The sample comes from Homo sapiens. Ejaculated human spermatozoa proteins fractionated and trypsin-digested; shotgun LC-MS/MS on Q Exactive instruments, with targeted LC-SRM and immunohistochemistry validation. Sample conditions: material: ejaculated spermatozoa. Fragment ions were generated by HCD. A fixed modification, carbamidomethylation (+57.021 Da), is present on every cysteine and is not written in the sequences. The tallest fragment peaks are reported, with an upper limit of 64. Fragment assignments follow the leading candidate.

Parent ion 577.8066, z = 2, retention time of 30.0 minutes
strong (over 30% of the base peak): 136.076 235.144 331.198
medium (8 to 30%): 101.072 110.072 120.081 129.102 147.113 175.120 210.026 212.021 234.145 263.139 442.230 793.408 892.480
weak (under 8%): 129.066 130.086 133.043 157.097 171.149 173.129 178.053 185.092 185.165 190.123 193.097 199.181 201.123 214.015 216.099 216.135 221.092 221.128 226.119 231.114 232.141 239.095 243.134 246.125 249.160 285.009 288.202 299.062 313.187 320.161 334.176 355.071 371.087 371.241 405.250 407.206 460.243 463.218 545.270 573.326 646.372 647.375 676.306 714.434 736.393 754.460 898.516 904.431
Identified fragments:
129.102: y1-H2O
130.086: y1-NH3
136.076: imm Y
147.113: y1
157.097: int(VG)
185.092: int(PS)
193.097: int(GY-CO)
216.135: y2-H2O
221.092: int(GY)
234.145: y2
235.144: a2
243.134: int(IE)
263.139: b2
313.187: y3-H2O
320.161: int(VGY)
331.198: y3
334.176: int(GYI)
442.230: y4-H2O
460.243: y4
463.218: int(GYIE)
573.326: y5
736.393: y6
793.408: y7
892.480: y8
Ranking: {"YVVGYIEPSK": "confident, 99%"}
Calculated mass: 1153.6019 Da; Precursor mass error: -2.8 ppm; Bonds covered: 8 of 9; Neutral mass: 1153.599 Da; Order taken from the database: Y1-V2